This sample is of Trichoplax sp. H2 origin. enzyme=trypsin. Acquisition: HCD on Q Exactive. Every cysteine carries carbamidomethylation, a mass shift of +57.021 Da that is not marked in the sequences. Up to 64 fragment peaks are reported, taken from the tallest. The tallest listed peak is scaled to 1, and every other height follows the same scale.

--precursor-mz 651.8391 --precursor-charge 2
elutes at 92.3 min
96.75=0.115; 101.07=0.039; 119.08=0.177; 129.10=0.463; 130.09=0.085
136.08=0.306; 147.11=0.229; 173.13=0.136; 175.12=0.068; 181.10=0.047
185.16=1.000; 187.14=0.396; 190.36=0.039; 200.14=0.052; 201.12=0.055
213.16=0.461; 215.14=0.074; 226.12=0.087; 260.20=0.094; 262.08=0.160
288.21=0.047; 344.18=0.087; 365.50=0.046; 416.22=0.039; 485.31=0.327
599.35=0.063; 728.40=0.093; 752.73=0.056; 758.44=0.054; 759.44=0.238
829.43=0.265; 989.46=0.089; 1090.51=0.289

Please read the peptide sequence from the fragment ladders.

At charge 2+, a precursor m/z of 651.8391 gives a neutral mass of 1301.664 Da.

y series | from C-terminus | start H2O + H+ (19.018):
y1 147.11: +128.09 = K
y2 260.20: +113.09 = L/I
y4 485.31: +225.11 = perhaps P + Q (order unknown)
y5 599.35: +114.04 = N
y6 728.40: +129.05 = E
y7 829.43: +101.03 = T
y8 989.46: +160.03 = C(+57.02)
y9 1090.51: +101.05 = T
Gap between the last y ion and the whole peptide (MH+): 212.16 = perhaps L/I + V (order unknown)

Sequence with mass gaps: <gap 212.16>TCTEN<gap 225.11>LK. Read L as L or I.

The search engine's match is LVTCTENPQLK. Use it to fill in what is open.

The gap of 212.16 is LV, calculated 212.152.
The gap of 225.11 is PQ, calculated 225.111.
Calculated mass 1301.665 Da; observed 1301.664 Da.

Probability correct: 0.99
Fragment assignments: 185.16 = a2, 129.10 = y1-H2O, 213.16 = b2, 485.31 = y4, 1090.51 = y9, 829.43 = y7, 147.11 = y1, 262.08 = internal TC, 173.13 = internal VT-CO, 260.20 = y2, 728.40 = y6, 989.46 = y8, 226.12 = internal PQ, 130.09 = y1-NH3, 599.35 = y5, 201.12 = internal VT, 101.07 = imm(Q)